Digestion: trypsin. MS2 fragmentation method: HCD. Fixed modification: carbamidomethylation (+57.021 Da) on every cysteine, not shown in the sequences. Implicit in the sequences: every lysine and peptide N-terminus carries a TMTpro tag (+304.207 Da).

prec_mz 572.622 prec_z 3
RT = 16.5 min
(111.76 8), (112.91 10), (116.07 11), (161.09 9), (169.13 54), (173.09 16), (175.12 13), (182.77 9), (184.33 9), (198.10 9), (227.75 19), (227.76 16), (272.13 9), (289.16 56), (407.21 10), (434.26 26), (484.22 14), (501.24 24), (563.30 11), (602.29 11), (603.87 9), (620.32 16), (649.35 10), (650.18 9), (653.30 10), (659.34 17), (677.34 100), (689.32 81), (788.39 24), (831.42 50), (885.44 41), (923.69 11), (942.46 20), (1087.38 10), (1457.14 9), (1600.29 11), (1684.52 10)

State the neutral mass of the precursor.
1714.844 Da, calculated as (m/z − 1.00728) × 3.

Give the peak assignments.
b4 677.34, y6 689.32, y2 289.16, b6 831.42, y8 885.44, b1 434.26, y4 501.24, y7 788.39, y9 942.46, b4-H2O 659.34, b3 620.32, y4-NH3 484.22, y1 175.12, b2 563.30, y5 602.29, a4 649.35, y2-NH3 272.13

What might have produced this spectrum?
EEGGPGPVSTPDNR, very strong, 99%

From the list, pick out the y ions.
y1, y2, y4, y5, y6, y7, y8 and y9.

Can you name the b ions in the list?
b1, b2, b3, b4 and b6.